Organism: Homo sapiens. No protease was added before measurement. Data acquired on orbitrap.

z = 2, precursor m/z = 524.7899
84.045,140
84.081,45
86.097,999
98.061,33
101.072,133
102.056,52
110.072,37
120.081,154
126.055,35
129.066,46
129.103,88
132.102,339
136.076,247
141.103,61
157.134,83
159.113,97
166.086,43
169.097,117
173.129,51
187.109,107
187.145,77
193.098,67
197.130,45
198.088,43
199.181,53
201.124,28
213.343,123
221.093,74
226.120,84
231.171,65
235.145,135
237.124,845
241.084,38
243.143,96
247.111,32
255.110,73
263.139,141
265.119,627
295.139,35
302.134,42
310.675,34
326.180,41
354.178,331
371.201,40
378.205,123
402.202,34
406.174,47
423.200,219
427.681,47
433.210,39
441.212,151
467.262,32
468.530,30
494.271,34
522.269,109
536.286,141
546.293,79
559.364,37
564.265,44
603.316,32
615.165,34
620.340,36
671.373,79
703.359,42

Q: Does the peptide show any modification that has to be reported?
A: No.

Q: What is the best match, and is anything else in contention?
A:
1. TYLPAGQSVL - 0.99

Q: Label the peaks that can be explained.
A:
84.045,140 imm(Q-NH3)
84.081,45 ?
86.097,999 imm(L/I)
98.061,33 ?
101.072,133 imm(Q)
102.056,52 ?
110.072,37 ?
120.081,154 ?
126.055,35 ?
129.066,46 int. AG
129.103,88 ?
132.102,339 y1
136.076,247 imm(Y)
141.103,61 int. PA-CO
157.134,83 ?
159.113,97 int. SV-CO
166.086,43 ?
169.097,117 int. PA
173.129,51 ?
187.109,107 int. SV
187.145,77 ?
193.098,67 ?
197.130,45 ?
198.088,43 ?
199.181,53 ?
201.124,28 ?
213.343,123 ?
221.093,74 ?
226.120,84 int. PAG
231.171,65 y2
235.145,135 ?
237.124,845 a2
241.084,38 ?
243.143,96 ?
247.111,32 b2-H2O
255.110,73 ?
263.139,141 ?
265.119,627 b2
295.139,35 ?
302.134,42 ?
310.675,34 ?
326.180,41 ?
354.178,331 int. PAGQ
371.201,40 ?
378.205,123 b3
402.202,34 ?
406.174,47 ?
423.200,219 ?
427.681,47 ?
433.210,39 ?
441.212,151 int. PAGQS
467.262,32 ?
468.530,30 ?
494.271,34 ?
522.269,109 ?
536.286,141 ?
546.293,79 b5
559.364,37 ?
564.265,44 ?
603.316,32 b6
615.165,34 ?
620.340,36 ?
671.373,79 y7
703.359,42 ?

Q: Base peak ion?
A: You are looking at imm(L/I) at m/z 86.097, which corresponds to the immonium ion of leucine or isoleucine.

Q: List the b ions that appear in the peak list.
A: b2, b3, b5 and b6.